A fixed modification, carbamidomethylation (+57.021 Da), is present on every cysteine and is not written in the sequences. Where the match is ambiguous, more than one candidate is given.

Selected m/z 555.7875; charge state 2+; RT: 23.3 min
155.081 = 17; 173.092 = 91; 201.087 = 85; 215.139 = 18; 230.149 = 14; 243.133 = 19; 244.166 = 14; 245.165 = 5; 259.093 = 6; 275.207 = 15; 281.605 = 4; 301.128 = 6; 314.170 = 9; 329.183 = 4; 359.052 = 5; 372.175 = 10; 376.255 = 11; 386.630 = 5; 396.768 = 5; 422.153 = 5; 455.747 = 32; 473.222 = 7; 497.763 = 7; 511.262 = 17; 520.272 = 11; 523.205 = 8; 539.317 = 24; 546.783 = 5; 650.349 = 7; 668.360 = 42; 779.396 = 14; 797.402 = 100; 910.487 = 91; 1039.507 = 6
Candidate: AEIEEYTKK
ID confidence: 99%
Intensity explained: 88%; Bond coverage: 7 of 8; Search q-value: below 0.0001; Protein match: Lon protease (lon, O66605); Residues: 259-267; Order not fixed by the main ion series: none
Fragment annotation: 275.21 [y2 +KK], 376.26 [y3 +T], 539.32 [y4 +Y], 668.36 [y5 +E], 797.40 [y6 +E], 910.49 [y7 +I], 455.75 [y7(2+)], 520.27 [y8(2+) +E], 201.09 [b2 +AE], 314.17 [b3 +I], 650.35 [y5-18], 779.40 [y6-18], 511.26 [y8-18(2+)], 173.09 [a2], 546.78 [parent-18(2+)], 215.14 [internal EI-28], 230.15 [internal TK], 243.13 [internal EI], 259.09 [internal EE], 372.18 [internal EIE], 422.15 [internal EEY], 523.21 [internal EEYT]

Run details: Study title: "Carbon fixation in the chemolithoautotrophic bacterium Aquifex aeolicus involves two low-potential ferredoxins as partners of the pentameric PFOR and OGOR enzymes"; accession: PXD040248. Origin (species): Aquifex aeolicus. Sample details: strain: VF5; material: cells; medium: SME mineral medium with H2/CO2 and thiosulfate; time: late exponential phase; extract: soluble fraction. Digestion protease: trypsin. MS/MS on Q Exactive, fragmentation by HCD.